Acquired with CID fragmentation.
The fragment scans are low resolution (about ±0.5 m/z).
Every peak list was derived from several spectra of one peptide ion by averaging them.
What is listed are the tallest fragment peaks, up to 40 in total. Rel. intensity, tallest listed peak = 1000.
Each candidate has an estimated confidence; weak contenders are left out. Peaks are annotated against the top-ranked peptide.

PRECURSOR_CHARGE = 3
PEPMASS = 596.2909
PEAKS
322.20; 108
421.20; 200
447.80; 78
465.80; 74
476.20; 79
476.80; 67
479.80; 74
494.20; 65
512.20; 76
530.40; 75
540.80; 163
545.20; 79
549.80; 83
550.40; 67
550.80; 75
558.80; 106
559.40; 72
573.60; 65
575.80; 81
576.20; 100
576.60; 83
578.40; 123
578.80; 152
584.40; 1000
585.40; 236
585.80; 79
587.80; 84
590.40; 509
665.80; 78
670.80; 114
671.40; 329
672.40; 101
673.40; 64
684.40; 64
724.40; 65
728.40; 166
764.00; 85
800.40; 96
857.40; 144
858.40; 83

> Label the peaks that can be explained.
y(2) at 322.20 | y(4) at 584.40 | y(5) at 671.40 | y(6) at 800.40 | y(7) at 857.40 | y(8)^2 at 479.80 | y(13)^2 at 764.00 | b(6) at 728.40 | b(8)^2 at 465.80 | b(9)^2 at 494.20 | b(10)^2 at 558.80 | b(10)-H2O^2 at 549.80 | b(13)-H2O^2 at 724.40 | b(3) or y(3) at 421.20 | parent-H2O^3 at 590.40 | y(4) isotope at 585.40 | y(5) isotope at 672.40 | y(7) isotope at 858.40

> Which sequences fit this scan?
FIC[+57.0215]HGLTTGESYVFR, probability 99%

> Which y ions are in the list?
y2, y4, y5, y6, y7, y8 and y13.

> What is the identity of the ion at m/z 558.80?
The peak at m/z 558.80 belongs to b(10)^2, i.e. the first 10 residues (FICHGLTTGE), charge 2+.

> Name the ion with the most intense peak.
The peak at m/z 584.40 comes from y(4), that is, the last 4 residues (YVFR), charge 1+.